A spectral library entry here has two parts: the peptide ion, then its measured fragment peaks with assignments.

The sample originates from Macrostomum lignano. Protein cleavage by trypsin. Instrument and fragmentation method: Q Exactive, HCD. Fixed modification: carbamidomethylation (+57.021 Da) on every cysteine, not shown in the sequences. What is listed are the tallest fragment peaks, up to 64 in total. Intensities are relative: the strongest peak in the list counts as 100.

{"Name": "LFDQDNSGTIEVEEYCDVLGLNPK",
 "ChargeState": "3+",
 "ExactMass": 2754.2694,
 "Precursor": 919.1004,
 "mass": [244.166, 358.208, 136.076, 528.315, 641.399, 102.055, 341.182, 1015.522, 229.118, 147.113, 120.081, 233.165, 855.496, 439.129, 276.065, 259.093, 129.102, 226.155, 1178.587, 375.133, 960.404, 133.043, 201.124, 740.468, 261.159, 358.161, 471.291, 241.083, 1220.535, 1436.668, 243.134, 1307.626, 130.086, 183.113, 313.187, 641.297, 1056.463, 619.271, 978.412, 324.101, 747.975, 943.376, 181.097, 215.139, 1074.480, 754.379, 640.293, 347.138, 679.201, 569.255, 697.215, 398.240, 1203.518, 1073.488, 159.092, 393.212, 244.093, 211.108, 213.087, 550.162, 143.118, 171.113, 212.103, 1091.497],
 "i": [100, 85, 72, 67, 42, 30, 27, 27, 26, 25, 25, 22, 21, 21, 20, 20, 19, 18, 18, 17, 17, 15, 15, 14, 14, 13, 13, 12, 11, 10, 10, 10, 10, 9, 9, 9, 9, 9, 9, 9, 8, 8, 8, 7, 7, 7, 7, 7, 6, 6, 4, 4, 4, 4, 4, 4, 4, 4, 4, 4, 4, 4, 4, 4],
 "ion": ["y2", "y3", "immonium Y", "y5", "y6", "immonium E", "y3-17", "y9", "int EV", "y1", "immonium F", "a2", "y8", "int YCD", "int CD", "int EE", "y1-18", "y2-18", "y10", "int CDV", "b9-18", "immonium C(cam)", "int EV-28", "y7", "b2", "int EVE", "y4", "int EE-18", "b11", "y12", "int IE", "y11", "y1-17", "", "", "", "", "b5", "b9", "int YC", "", "", "", "int TI", "b10-17", "", "", "", "", "", "", "int LGLN", "b11-17", "b10-18", "", "", "int DQ", "int EV-18", "", "", "int LG-28", "int LG", "int NP", "b10"]}
How sure: 0.99

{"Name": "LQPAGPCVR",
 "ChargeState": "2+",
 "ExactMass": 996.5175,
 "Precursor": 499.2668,
 "mass": [756.383, 210.194, 131.118, 588.292, 210.180, 659.330, 242.150, 210.204, 175.119, 225.123, 141.102, 120.081, 169.097, 208.097, 378.694, 110.072, 223.155, 531.269, 136.076, 129.103, 739.355, 651.395, 746.411, 315.113, 147.113, 226.119, 214.155, 130.086],
 "i": [100, 45, 40, 26, 26, 25, 22, 20, 14, 13, 13, 12, 11, 11, 10, 10, 9, 9, 5, 5, 4, 4, 4, 4, 4, 3, 3, 3],
 "ion": ["y7", "", "", "y5", "", "y6", "b2", "", "y1", "b2-17", "int PA-28", "", "int PA", "", "y7^2+", "", "", "y4", "", "", "y7-17", "", "", "int GPC", "", "int QP", "a2", ""]}
How sure: 0.99

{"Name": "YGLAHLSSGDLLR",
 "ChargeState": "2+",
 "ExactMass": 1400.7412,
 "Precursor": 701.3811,
 "mass": [110.072, 747.401, 860.485, 175.119, 136.076, 997.546, 210.026, 209.140, 176.020, 345.213, 278.088, 499.276, 129.103, 208.875, 401.287, 120.081, 147.113, 178.053, 171.113, 183.149, 160.043, 194.031, 159.092, 542.272, 237.135, 334.176, 221.092, 102.056, 209.103, 251.150, 143.118, 260.077, 514.278, 660.369, 201.087, 242.150, 211.144, 655.357, 322.187, 1068.583, 130.086, 310.060, 790.395, 661.353, 101.072, 1000.535, 208.862, 223.156, 201.123, 340.187, 218.150, 199.072, 228.134, 627.363, 560.304, 213.087, 347.183, 619.847, 130.065, 217.082, 399.210, 473.274, 133.086, 573.339],
 "i": [100, 98, 75, 47, 43, 42, 41, 41, 38, 37, 37, 34, 34, 33, 32, 32, 31, 30, 29, 28, 28, 28, 28, 26, 26, 25, 24, 24, 24, 23, 23, 21, 20, 19, 19, 18, 18, 17, 16, 16, 16, 15, 15, 15, 14, 13, 13, 13, 12, 11, 11, 11, 11, 11, 11, 10, 10, 10, 9, 9, 9, 9, 9, 8],
 "ion": ["immonium H", "y7", "y8", "y1", "immonium Y", "y9", "", "", "", "", "", "y9^2+", "", "", "y3", "", "", "", "", "", "", "", "", "b5", "", "b3", "b2", "", "", "", "", "", "a5", "y6", "", "int GLA", "", "b6", "int LAH", "y10", "", "", "", "", "", "", "", "", "", "", "", "", "", "a6", "", "", "", "y12^2+", "", "", "", "", "", "y5"]}
How sure: 0.99

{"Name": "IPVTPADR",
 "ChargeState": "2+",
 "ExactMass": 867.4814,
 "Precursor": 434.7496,
 "mass": [559.284, 169.134, 458.236, 658.353, 197.129, 378.206, 175.119, 755.406, 298.176, 129.103, 369.201, 211.145, 183.149, 515.258, 136.076, 110.072, 120.081, 627.359, 209.816, 441.210, 130.087, 147.113, 196.145, 201.124, 640.340, 288.204, 514.274, 229.622, 254.150, 158.093, 581.332, 116.071, 541.274, 115.087, 280.164, 280.146, 102.056, 129.066, 255.145, 271.140, 214.155, 320.674, 361.183, 443.237, 112.087, 173.128, 159.113, 126.055, 272.173, 398.204, 133.043, 404.687, 181.097, 642.339, 385.172, 284.124, 209.092, 199.108, 101.072, 310.213, 246.156, 542.258, 169.097, 614.327],
 "i": [100, 81, 72, 62, 56, 49, 47, 34, 23, 19, 19, 18, 18, 15, 14, 14, 11, 10, 8, 8, 7, 7, 7, 6, 5, 5, 5, 5, 5, 5, 4, 4, 4, 4, 4, 4, 3, 3, 3, 3, 3, 3, 3, 3, 3, 3, 3, 3, 3, 3, 3, 3, 2, 2, 2, 2, 2, 2, 2, 2, 2, 2, 2, 2],
 "ion": ["y5", "int PV-28", "y4", "y6", "int PV", "y7^2+", "y1", "y7", "int PVT", "", "y7-18^2+", "b2", "a2", "", "", "", "", "", "", "y4-17", "", "", "", "int VT", "y6-18", "", "", "y4^2+", "", "y1-17", "", "", "y5-18", "", "int PVT-18", "y5^2+", "", "", "", "y5-18^2+", "", "y6-18^2+", "y3", "", "immonium R-17", "int VT-28", "", "", "", "", "", "", "int TP-18", "", "int TPAD", "int PAD", "", "int TP", "", "b3", "", "y5-17", "int PA", ""]}
How sure: 0.99

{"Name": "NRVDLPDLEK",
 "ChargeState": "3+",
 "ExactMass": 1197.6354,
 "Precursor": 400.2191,
 "mass": [485.246, 221.030, 178.053, 210.025, 382.081, 173.128, 213.087, 201.123, 120.081, 601.319, 185.165, 685.417, 129.102, 147.113, 504.265, 189.058, 684.414, 301.163, 175.119, 160.043, 389.239, 254.125, 276.155, 598.331, 326.171, 258.144, 103.022, 130.086, 213.160, 309.020, 128.107, 784.485, 413.261, 136.076, 455.213, 271.151, 176.020, 364.070, 200.061, 115.021, 171.047, 143.118, 468.220, 212.041, 185.092, 183.113, 103.039, 203.020, 342.711, 312.021, 783.482, 229.118, 215.139, 213.608, 309.200, 897.571, 216.014, 214.155, 240.134, 307.024, 194.030, 123.989, 101.071, 167.093],
 "i": [100, 71, 42, 33, 33, 28, 28, 27, 26, 24, 24, 19, 19, 18, 17, 17, 17, 16, 15, 14, 14, 13, 13, 12, 12, 12, 11, 10, 9, 9, 9, 9, 9, 8, 8, 8, 8, 8, 8, 7, 7, 7, 7, 6, 6, 6, 6, 6, 5, 5, 5, 5, 5, 5, 5, 5, 5, 5, 4, 4, 4, 4, 4, 4],
 "ion": ["b4", "", "", "", "", "", "", "", "", "y5", "", "", "y1-18", "y1", "y4", "", "", "y5^2+", "", "", "y3", "b2-17", "y2", "b5", "int DLP", "y2-18", "", "y1-17", "", "", "", "", "", "", "int PDLE", "b2", "", "", "", "", "", "", "b4-17", "", "", "", "", "", "", "", "", "", "", "", "", "", "", "", "", "", "", "", "", ""]}
How sure: 0.99